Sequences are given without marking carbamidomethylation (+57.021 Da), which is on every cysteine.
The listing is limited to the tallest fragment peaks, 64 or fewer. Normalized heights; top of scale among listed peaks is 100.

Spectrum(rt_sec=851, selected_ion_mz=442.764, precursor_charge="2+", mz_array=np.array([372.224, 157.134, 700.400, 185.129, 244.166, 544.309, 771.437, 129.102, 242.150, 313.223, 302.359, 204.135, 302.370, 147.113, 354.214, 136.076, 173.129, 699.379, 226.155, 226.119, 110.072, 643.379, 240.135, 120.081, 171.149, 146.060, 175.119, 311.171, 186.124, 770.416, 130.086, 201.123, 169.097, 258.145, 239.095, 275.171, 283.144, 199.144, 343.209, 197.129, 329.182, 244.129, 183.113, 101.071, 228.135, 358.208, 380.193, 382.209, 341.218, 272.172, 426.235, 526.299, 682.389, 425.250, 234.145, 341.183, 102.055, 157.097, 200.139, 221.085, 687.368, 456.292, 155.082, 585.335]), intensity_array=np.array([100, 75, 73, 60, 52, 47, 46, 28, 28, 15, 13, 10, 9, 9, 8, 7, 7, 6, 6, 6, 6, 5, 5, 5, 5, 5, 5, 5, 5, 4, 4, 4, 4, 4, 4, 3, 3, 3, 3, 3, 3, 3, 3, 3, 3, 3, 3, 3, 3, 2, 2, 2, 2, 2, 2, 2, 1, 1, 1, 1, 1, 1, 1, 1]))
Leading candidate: IAGVTAPAGK (high)
PTMs: none; Monoisotopic mass: 883.5127 Da; Explained intensity: 77%; Cleavages seen: 8 of 9; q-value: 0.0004; Source protein: Succinate--CoA ligase [ADP-forming] subunit alpha (sucD, A0A2S6F617); Residues: 235-244; Termini: one end was not made by the enzyme
Annotation: 129.102 is y1-H2O | 130.086 is y1-NH3 | 147.113 is y1 | 157.097 is int(GV) | 157.134 is a2 | 169.097 is int(AP) | 173.129 is int(VT-CO) | 183.113 is int(VT-H2O) | 185.129 is b2 | 186.124 is y2-H2O | 201.123 is int(VT) | 204.135 is y2 | 226.119 is int(PAG) | 228.135 is int(AGV) | 240.135 is int(APA) | 242.150 is b3 | 258.145 is y3-NH3 | 275.171 is y3 | 313.223 is a4 | 329.182 is int(AGVT) | 341.183 is int(TAPA) | 341.218 is b4 | 354.214 is y4-H2O | 372.224 is y4 | 426.235 is y5-NH3 | 526.299 is y6-H2O | 544.309 is y6 | 643.379 is y7 | 682.389 is y8-H2O | 700.400 is y8 | 771.437 is y9

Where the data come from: organism=Legionella pneumophila. Sucrose gradient membrane fractionation into 12 fractions, optional 8 M urea extraction, SDS-PAGE, in-gel trypsin/chymotrypsin digestion; Easy-nLC 1200 reversed phase 57 or 87 min gradient, Q Exactive HF data-dependent HCD. Digest: trypsin. The fragmentation method was HCD.